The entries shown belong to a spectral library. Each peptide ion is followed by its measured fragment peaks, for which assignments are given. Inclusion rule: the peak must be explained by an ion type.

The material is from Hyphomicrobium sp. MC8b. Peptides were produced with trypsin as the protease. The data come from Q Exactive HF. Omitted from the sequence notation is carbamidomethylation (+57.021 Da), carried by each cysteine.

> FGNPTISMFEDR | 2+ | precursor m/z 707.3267
112.087 [7] (Imm-R-NH3)
120.081 [100] (Imm-F)
158.092 [4] (y1-NH3)
171.113 [15] (internal PT-CO)
172.072 [3] (internal GN)
173.129 [3] (internal IS-CO)
175.119 [54] (y1)
177.102 [12] (a2)
181.097 [17] (internal PT-H2O)
199.107 [15] (internal PT)
201.123 [3] (internal IS)
205.097 [26] (b2)
212.103 [2] (internal NP)
290.146 [23] (y2)
319.139 [14] (b3)
419.185 [7] (y3)
566.258 [19] (y4)
697.297 [12] (y5)
784.330 [69] (y6)
897.411 [40] (y7)
998.464 [27] (y8)
1077.500 [3] (y9-H2O)
1095.514 [52] (y9)
Confidence: 99%

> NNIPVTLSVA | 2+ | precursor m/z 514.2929
72.081 [100] (Imm-V)
74.061 [7] (Imm-T)
86.097 [41] (Imm-L/I)
87.056 [7] (a1)
90.055 [5] (y1)
159.113 [21] (internal SV-CO)
169.133 [17] (internal PV-CO)
183.113 [7] (internal VT-H2O)
187.108 [12] (internal SV)
187.145 [6] (internal TL-CO)
189.123 [14] (y2)
197.128 [16] (internal PV)
201.098 [6] (a2)
201.122 [3] (internal VT)
212.066 [15] (b2-NH3)
215.140 [4] (internal TL)
229.093 [62] (b2)
280.165 [20] (internal PVT-H2O)
284.159 [15] (internal TLS-H2O)
298.176 [23] (internal PVT)
302.172 [2] (internal TLS)
314.183 [4] (a3)
325.151 [6] (b3-NH3)
342.176 [37] (b3)
411.258 [3] (internal IPVT)
498.291 [2] (internal PVTLS)
538.299 [4] (b5)
621.336 [2] (b6-H2O)
639.344 [5] (b6)
Confidence: 99%